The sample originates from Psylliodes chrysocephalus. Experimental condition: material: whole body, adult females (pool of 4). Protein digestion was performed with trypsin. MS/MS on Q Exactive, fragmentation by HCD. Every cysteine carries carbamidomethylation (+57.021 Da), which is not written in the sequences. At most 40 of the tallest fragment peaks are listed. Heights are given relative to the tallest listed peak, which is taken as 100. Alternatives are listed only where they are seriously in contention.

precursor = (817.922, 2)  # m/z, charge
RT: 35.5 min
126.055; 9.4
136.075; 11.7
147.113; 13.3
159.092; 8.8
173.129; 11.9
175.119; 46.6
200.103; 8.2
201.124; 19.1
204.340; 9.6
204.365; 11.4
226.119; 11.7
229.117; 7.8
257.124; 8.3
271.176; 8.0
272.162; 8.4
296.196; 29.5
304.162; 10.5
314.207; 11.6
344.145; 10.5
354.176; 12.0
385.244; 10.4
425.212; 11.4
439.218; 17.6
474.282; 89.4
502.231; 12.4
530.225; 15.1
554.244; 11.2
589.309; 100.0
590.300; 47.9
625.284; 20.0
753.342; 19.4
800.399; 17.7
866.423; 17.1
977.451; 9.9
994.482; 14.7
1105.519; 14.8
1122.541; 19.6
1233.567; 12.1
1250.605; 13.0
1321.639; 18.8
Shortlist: {"LSLAQQQLQADYEK": 0.99}
Chemical formula: C71H115N19O25 | Monoisotopic mass: 1633.8312 Da | Matched intensity: 40% | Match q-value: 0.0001 | Protein: Kinesin-like protein (PSYICH_LOCUS12063, A0A9P0D776) | Protein positions: 762-775 | Organism: Psylliodes chrysocephalus | Neutral mass: 1633.829 Da | Order not shown by the fragments: L1-S2, Y12-E13
Peaks accounted for: 136.075 [imm Y]; 147.113 [y1]; 173.129 [a2]; 201.124 [b2]; 272.162 [internal SLA]; 296.196 [b3-H2O]; 314.207 [b3]; 385.244 [b4]; 439.218 [y3]; 554.244 [y4]; 625.284 [y5]; 753.342 [y6]; 866.423 [y7]; 977.451 [y8-NH3]; 994.482 [y8]; 1105.519 [y9-NH3]; 1122.541 [y9]; 1233.567 [y10-NH3]; 1250.605 [y10]; 1321.639 [y11]